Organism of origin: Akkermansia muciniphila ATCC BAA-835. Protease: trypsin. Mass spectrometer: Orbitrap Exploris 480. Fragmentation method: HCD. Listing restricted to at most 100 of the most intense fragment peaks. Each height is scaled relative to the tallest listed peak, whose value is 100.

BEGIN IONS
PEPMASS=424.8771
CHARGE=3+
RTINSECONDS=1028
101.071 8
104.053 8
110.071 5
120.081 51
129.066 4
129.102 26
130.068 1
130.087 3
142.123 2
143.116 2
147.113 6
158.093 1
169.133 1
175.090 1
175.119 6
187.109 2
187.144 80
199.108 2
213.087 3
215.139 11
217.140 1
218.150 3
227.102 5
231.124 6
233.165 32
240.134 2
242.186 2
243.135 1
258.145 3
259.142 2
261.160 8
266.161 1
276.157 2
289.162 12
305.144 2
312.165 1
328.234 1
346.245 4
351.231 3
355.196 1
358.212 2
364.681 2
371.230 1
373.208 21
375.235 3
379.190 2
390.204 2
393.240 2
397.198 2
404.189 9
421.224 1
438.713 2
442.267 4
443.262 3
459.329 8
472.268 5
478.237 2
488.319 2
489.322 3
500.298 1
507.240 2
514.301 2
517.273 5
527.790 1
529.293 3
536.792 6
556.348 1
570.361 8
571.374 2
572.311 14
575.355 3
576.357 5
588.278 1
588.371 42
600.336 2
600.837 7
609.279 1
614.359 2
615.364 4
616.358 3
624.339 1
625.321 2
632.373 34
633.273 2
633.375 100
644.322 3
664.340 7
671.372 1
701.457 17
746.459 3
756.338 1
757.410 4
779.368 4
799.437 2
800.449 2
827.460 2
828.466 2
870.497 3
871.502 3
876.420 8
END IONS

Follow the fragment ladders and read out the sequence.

Given a precursor m/z of 424.8771 and a charge of 3+, the neutral mass equals 1271.609 Da.

The y series goes from the C-terminus, and its starting value is water plus a proton (19.018):
y1 175.119: +156.101 = R
y2 289.162: +114.043 = N
y3 404.189: +115.027 = D
y4 517.273: +113.084 = L/I
y5 664.340: +147.067 = F
y6 779.368: +115.028 = D
y7 876.420: +97.052 = P
MH+ minus the last y ion: 396.20 = a gap, left open

b ladder (N-terminus first), start = proton (1.007):
b 397.198: +396.191 = a gap, left open
b 609.279: +212.081 = a gap that may be D + P (this step gives no order)

Sequence with mass gaps: [396.191]PDFLDNR. Each L may be isoleucine.

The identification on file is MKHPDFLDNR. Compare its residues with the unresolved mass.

396.191 = MKH (calculated 396.194)
Whole peptide: calculated 1271.608 Da, measured 1271.609.

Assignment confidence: almost certain
Labelled peaks: 120.08 -> immonium F, 289.16 -> y2, 404.19 -> y3, 876.42 -> y7, 104.05 -> immonium M, 664.34 -> y5, 175.12 -> y1, 517.27 -> y4, 110.07 -> immonium H, 779.37 -> y6, 379.19 -> b3-H2O, 259.14 -> y4^2, 305.14 -> b5^2, 438.71 -> y7^2, 397.20 -> b3, 507.24 -> y8^2, 609.28 -> b5, 158.09 -> y1-NH3
Probably mixed in: AGGSKLLDGVPEK, charge 3, m/z 424.24; its peaks: 129.07 -> b2, 147.11 -> y1, 276.16 -> y2, 373.21 -> y3, 514.30 -> b6, 644.32 -> y6, 757.41 -> y7, 870.50 -> y8